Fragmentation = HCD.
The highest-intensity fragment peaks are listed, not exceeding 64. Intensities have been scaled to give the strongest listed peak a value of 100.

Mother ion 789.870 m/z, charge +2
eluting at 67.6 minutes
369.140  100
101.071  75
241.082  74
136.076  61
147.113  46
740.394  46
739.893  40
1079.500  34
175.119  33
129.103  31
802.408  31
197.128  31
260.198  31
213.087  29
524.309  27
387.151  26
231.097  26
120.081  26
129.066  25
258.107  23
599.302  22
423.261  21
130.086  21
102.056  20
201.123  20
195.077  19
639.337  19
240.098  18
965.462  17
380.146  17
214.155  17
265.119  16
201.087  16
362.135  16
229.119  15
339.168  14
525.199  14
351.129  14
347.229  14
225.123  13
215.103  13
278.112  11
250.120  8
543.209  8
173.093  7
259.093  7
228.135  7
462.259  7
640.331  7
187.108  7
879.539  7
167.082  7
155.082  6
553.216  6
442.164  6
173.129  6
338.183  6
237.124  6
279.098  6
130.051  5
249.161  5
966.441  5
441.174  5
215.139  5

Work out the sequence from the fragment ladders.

The precursor appears at m/z 789.870 with charge 2+; its neutral mass is 1577.725 Da.

Reading from the C-terminal end, the y series starts at water plus a proton (19.018):
y1 147.113: +128.095 = K
y2 260.198: +113.085 = L/I
y3 423.261: +163.063 = Y
y4 524.309: +101.048 = T
y5 639.337: +115.028 = D
y7 965.462: +326.125 = maybe Y + Y
y8 1079.500: +114.038 = N
Spacing between the final y ion and MH+: 499.23 = unidentified residues

b series | from N-terminus | start H+ (1.007):
b2 259.093: +258.086 = maybe E + E
b3 387.151: +128.058 = Q

Across the two ladders, b 387.151 to the complement of y 1079.500: 113.09 = L/I

Result: (258.086 Da)QLN(326.125 Da)DTYLK, incomplete where a mass is shown. Mass does not tell L from I, so L stands for either.

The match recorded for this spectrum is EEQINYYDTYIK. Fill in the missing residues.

258.086 = EE (calculated 258.085)
326.125 = YY (calculated 326.127)
Calculated mass 1577.725 Da; observed 1577.725 Da.

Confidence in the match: 99%
Fragment matches:
147.113	y_1+
260.198	y_2+
423.261	y_3+
524.309	y_4+
639.337	y_5+
965.462	y_7+
1079.500	y_8+
259.093	b_2+
387.151	b_3+
129.103	y_1-H2O+
130.086	y_1-NH3+
241.082	b_2-H2O+
369.140	b_3-H2O+
102.056	a_1+
231.097	a_2+
228.135	IN internal
237.124	TY-CO internal
240.098	EQ-H2O internal
250.120	NY-CO internal
258.107	EQ internal
265.119	TY internal
278.112	NY internal
279.098	YD internal
362.135	YDT-H2O internal
380.146	YDT internal
441.174	NYY internal
442.164	YYD internal
543.209	YYDT internal
101.071	immonium Q
136.076	immonium Y